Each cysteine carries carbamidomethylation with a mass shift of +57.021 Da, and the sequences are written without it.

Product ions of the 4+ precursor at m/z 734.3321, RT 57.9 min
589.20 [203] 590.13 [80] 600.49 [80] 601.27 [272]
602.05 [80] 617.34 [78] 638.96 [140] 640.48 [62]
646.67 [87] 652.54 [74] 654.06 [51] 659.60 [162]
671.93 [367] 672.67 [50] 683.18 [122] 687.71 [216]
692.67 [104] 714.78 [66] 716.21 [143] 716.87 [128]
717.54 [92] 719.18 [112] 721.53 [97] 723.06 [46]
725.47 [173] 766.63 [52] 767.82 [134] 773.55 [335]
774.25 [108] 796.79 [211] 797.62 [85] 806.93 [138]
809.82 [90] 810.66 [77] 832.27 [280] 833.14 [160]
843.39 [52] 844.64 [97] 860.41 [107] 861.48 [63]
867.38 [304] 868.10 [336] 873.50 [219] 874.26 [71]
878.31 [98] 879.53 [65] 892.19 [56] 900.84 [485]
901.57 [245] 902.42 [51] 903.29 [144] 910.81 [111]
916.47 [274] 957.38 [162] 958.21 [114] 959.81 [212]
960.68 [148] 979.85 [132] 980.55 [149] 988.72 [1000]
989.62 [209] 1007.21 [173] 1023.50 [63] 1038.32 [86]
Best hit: TSQSNVGDAVGNADSVEFNSEHDSPSKR
Confidence: 99%
Modifications: none | Formula: C118H184N38O50 | Theoretical neutral mass: 2933.3023 Da | Mass error: -1.0 ppm | Share of listed intensity explained: 21% | Bonds covered: 5 of 27 | Taxon: Saccharomyces cerevisiae | Stretches of unproven order: T1-V6, G7-A9, G11-A13, S15-R28
Fragment annotation: 617.34 is b6, 773.55 is y22+++, 809.82 is y14++, 843.39 is b9-NH3, 860.41 is b9, 861.48 is b9 isotope, 867.38 is y15++, 988.72 is y18++, 1038.32 is y19++

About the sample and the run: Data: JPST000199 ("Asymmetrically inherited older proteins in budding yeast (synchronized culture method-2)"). The sample analysed here came from Saccharomyces cerevisiae. Recorded for this sample: run type: fraction series; material: mother cells; time: one synchronized cell cycle from virgin G1 cells; fraction: 4. Proteins were digested with trypsin. Instrument of acquisition: LTQ Orbitrap. Low-resolution MS/MS; allow 0.5 m/z on fragment masses.